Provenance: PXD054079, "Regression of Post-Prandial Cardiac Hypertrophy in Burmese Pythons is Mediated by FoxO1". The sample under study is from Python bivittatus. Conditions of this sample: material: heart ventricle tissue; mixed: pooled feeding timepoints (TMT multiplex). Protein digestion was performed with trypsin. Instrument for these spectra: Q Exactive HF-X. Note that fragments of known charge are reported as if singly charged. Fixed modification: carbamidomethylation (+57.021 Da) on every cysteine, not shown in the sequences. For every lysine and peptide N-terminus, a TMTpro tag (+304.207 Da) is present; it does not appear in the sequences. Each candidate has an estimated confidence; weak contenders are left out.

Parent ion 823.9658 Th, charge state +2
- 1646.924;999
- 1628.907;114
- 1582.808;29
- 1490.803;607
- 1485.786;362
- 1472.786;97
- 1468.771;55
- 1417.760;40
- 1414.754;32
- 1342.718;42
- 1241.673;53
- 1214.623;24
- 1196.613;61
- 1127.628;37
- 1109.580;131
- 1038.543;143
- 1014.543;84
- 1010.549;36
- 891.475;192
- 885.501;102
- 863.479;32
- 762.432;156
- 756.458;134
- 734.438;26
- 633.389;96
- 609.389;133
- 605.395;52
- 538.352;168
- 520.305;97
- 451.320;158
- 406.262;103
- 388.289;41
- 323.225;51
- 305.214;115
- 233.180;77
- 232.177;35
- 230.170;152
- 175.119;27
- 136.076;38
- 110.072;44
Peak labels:
mz,ion
305.214,cleaved tag
406.262,b1
451.320,y1
520.305,b2
538.352,y2
605.395,a3
609.389,y3
633.389,b3
734.438,a4
756.458,y4
762.432,b4
863.479,a5
885.501,y5
891.475,b5
1010.549,a6
1014.543,y6
1038.543,b6
1109.580,b7
1127.628,y7
1196.613,b8
1241.673,y8
1646.924,precursor
Call: TNLEEFASK (confidence 99%)
Chemical formula: C61[13C]14H121N13[15N]4O23 | Monoisotopic mass: 1645.9172 Da | Precursor error: -0.1 ppm | Cleavages seen: 8 of 8 | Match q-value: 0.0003 | Protein: Vacuolar-sorting protein SNF8 (SNF8, A0A9F2NWJ6) | Observed mass: 1645.917 Da